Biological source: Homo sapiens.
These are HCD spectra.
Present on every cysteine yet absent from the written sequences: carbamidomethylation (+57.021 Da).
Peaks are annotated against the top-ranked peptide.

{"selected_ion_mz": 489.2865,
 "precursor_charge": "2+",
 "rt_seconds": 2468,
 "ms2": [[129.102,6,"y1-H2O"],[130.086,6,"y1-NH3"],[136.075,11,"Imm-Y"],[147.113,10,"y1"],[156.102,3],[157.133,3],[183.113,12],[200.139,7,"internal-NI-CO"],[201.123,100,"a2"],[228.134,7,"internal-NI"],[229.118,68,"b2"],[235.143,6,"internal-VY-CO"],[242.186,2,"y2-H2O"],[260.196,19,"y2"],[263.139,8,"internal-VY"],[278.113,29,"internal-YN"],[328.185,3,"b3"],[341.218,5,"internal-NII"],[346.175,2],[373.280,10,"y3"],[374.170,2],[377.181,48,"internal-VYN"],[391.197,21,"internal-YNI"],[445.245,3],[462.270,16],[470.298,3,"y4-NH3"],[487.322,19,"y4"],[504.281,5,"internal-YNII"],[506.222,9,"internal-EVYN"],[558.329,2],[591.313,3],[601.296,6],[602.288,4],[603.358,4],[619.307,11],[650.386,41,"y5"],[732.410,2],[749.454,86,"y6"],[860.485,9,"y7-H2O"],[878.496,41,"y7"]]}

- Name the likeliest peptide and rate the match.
  VEVYNIIK - 0.99